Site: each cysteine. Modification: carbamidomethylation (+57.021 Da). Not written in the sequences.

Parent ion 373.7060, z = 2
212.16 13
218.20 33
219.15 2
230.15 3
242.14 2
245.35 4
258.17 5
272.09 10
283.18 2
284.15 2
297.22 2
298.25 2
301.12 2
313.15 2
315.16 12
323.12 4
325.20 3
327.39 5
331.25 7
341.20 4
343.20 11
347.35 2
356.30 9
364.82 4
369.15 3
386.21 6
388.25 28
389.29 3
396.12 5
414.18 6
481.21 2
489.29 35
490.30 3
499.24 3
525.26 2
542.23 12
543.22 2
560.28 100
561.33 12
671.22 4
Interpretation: GEATGLAK (secure, 99%)
Modified residues: none
Calculated monoisotopic mass: 745.3970 Da
Precursor mass error: +0.6 ppm
Cleavages seen: 5 of 7
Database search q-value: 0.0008
From protein: Phosphate-binding protein PstS (pstS, P46338)
Protein positions: 255-262
Species: Bacillus subtilis
Residues whose order the peaks leave open: G1-E2, A7-K8
Explained peaks: 560.28: y6 | 489.29: y5 | 218.20: y2 | 388.25: y4 | 561.33: y6 isotope | 331.25: y3 | 258.17: b3 | 341.20: b4-H2O | 490.30: y5 isotope | 389.29: y4 isotope | 230.15: a3 | 313.15: y3-H2O

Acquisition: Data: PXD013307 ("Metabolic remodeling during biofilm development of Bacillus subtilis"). Taxonomy: Bacillus subtilis subsp. subtilis NCIB 3610 = ATCC 6051 = DSM 10. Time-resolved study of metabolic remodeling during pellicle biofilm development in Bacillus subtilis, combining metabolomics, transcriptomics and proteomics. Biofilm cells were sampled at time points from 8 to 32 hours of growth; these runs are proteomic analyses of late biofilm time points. Sample details: strain: NCIB 3610; material: pellicle biofilm cells; time: 28 h. The protease used was trypsin. Fragmentation | HCD. Fragments were measured at unit resolution, so match them within 0.5 m/z.